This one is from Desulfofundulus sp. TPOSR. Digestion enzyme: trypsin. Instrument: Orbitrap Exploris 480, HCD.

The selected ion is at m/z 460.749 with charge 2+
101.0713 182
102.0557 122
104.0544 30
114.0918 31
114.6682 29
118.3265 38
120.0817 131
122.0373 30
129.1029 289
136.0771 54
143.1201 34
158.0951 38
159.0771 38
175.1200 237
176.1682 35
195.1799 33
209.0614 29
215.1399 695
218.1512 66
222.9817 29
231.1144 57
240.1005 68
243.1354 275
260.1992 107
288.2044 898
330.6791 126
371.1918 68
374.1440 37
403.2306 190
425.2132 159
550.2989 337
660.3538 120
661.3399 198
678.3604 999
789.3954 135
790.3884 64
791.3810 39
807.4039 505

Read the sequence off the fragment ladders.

Precursor m/z 460.749 at 2+ works out to 919.483 Da neutral mass.

y ladder, starting at 19.018 for water plus a proton, read from the C-terminus:
y1 175.1200: +156.1022 = R
y2 288.2044: +113.0844 = L/I
y3 403.2306: +115.0262 = D
y4 550.2989: +147.0683 = F
y5 678.3604: +128.0615 = Q
y6 807.4039: +129.0435 = E
Going from the last y ion to the whole peptide (MH+): 113.09 = L/I

In the b series, reading runs from the N-terminus and begins at a proton (1.007):
b2 243.1354: +242.1281 = perhaps E + L/I, or K + N (order unknown)
b3 371.1918: +128.0564 = Q

The matching peptide is LEQFDIR; 919.476 Da is its calculated mass. The masses do not tell L from I, so that choice is not read from the ladders.

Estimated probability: 99%
Annotated peaks:
101.0713 → immonium Q
102.0557 → immonium E
120.0817 → immonium F
158.0951 → y1-NH3
175.1200 → y1
215.1399 → a2
243.1354 → b2
288.2044 → y2
330.6791 → y5-H2O 2+
371.1918 → b3
403.2306 → y3
550.2989 → y4
660.3538 → y5-H2O
661.3399 → y5-NH3
678.3604 → y5
789.3954 → y6-H2O
807.4039 → y6